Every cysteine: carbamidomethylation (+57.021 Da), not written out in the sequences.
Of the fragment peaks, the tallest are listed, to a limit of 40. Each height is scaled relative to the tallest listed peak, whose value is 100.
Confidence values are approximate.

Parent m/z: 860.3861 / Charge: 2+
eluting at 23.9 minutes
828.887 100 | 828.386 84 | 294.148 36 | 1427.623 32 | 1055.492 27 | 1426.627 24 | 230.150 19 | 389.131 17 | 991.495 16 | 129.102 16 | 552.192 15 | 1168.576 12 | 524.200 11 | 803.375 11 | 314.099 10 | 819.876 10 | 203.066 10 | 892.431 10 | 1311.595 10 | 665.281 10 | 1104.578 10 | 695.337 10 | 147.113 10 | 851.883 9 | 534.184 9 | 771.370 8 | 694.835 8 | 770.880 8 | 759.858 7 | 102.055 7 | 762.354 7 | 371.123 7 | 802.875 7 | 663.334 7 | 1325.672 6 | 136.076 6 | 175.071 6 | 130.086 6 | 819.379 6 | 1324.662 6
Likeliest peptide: DSEGYIYARGAQDM[+15.9949]K [near certain]
Monoisotopic mass: 1718.7570 Da
Precursor error: +0.4 ppm
Explained intensity: 86%
Protein: Aminoacylase-1 (ACY1, Q03154)
Measured neutral mass: 1718.758 Da
Residues whose order the peaks leave open: A8-Q12
Interpreted peaks:
828.887 100 precursor-CH4SO^2+ iso1 | 828.386 84 precursor-CH4SO^2+ | 294.148 36 y2 | 1427.623 32 b13 iso1 | 1055.492 27 unknown | 1426.627 24 b13 | 230.150 19 y2-CH4SO | 389.131 17 b4 | 991.495 16 y9-CH4SO | 129.102 16 y1-H2O | 552.192 15 b5 | 1168.576 12 y10 | 524.200 11 a5 | 803.375 11 y7-H2O | 314.099 10 b3-H2O | 819.876 10 unknown | 203.066 10 b2 | 892.431 10 y8 | 1311.595 10 b12 | 665.281 10 b6 | 1104.578 10 y10-CH4SO | 695.337 10 y12^2+ iso1 | 147.113 10 y1 | 851.883 9 unknown | 534.184 9 b5-H2O | 771.370 8 unknown | 694.835 8 y12^2+ | 770.880 8 unknown | 759.858 7 unknown | 102.055 7 imm. E | 762.354 7 unknown | 371.123 7 b4-H2O | 802.875 7 y14^2+ | 663.334 7 unknown | 1325.672 6 y12-CH4SO iso1 | 136.076 6 imm. Y | 175.071 6 a2 | 130.086 6 y1-NH3 | 819.379 6 unknown | 1324.662 6 y12-CH4SO

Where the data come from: The specimen is from Homo sapiens. Sample conditions: method: Q Exactive, LC-MS/MS. Digestion of the proteins employed trypsin. Fragmentation by HCD.